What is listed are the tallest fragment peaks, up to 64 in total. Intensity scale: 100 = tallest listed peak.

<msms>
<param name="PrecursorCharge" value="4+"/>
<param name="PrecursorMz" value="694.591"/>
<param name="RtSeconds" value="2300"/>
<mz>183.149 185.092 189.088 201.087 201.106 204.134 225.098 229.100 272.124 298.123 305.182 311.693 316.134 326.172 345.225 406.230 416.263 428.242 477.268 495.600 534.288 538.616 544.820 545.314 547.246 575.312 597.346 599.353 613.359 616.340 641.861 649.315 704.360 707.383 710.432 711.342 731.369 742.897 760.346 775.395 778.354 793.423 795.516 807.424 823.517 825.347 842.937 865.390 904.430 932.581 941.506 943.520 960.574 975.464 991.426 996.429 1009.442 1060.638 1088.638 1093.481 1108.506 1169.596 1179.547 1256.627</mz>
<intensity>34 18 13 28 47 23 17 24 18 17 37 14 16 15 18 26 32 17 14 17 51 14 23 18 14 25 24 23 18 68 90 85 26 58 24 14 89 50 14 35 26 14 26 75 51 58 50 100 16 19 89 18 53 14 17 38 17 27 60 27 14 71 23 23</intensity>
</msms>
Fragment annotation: y2 (204.134); y3 (305.182); y4 (406.230); y5 (477.268); y6 (534.288); y8 (760.346); b5 (597.346); b6 (710.432); b7 (823.517); b8 (960.574); b9 (1088.638); b9^2 (544.820); b11^2 (641.861); b11^3 (428.242); b12^2 (707.383); b13^2 (742.897); b13^3 (495.600); b14^2 (807.424); b14^3 (538.616); b15^2 (842.937); a7 (795.516); a8 (932.581); a9 (1060.638); internal AEA (272.124); internal APM[Oxidation] (316.134)
First choice: RALQQLLHQHGMAEAPM[Oxidation]SEN[Ammonia-loss]GATTGK 0.70

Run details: The specimen is from Leishmania mexicana MHOM/GT/2001/U1103. Sample details: strain: MHOM/GT/2001/U1103 Cas9 T7; material: flagellar skeletons (axonemes) of promastigotes; genotype: parental (Cas9 T7); extract: detergent- and salt-insoluble flagellar skeleton fraction. The proteins had been digested by trypsin. Setup: Q Exactive, HCD.